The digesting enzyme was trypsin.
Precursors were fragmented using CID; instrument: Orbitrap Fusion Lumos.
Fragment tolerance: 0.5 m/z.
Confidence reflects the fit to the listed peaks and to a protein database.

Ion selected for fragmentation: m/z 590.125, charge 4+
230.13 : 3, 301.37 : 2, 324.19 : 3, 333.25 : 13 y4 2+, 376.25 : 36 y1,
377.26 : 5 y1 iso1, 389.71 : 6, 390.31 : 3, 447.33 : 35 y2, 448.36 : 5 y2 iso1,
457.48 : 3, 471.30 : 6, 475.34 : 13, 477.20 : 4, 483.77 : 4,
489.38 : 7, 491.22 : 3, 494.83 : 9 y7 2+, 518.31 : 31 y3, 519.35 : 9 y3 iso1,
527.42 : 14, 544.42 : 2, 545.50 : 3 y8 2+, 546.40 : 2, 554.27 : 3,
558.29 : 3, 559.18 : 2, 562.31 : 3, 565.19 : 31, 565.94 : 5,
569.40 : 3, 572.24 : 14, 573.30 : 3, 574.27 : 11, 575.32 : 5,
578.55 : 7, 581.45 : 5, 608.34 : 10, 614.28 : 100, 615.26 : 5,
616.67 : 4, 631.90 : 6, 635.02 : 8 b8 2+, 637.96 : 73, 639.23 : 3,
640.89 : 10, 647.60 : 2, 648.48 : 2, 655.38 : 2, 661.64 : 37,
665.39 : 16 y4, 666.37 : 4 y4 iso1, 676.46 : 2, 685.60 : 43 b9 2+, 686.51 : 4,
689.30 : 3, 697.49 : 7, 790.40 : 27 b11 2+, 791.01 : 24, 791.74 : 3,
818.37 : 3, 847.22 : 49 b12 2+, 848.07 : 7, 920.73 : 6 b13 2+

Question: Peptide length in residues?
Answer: Residues: 16.

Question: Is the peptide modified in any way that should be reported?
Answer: Modified: yes (a TMT 6/10/11-plex tag on the N-terminus, a TMT 6/10/11-plex tag on K3, oxidation on M13 and a TMT 6/10/11-plex tag on K16).

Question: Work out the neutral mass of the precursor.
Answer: That works out to 2356.471 Da: (m/z − 1.00728) × 4.

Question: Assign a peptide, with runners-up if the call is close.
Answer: [+229.1629]-LAK[+229.1629]PLSSLTPLIM[+15.9949]AAK[+229.1629] 99%

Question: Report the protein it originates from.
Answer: Serine/threonine-protein kinase PAK 2 (PAK2, Q13177), residues 502 to 517.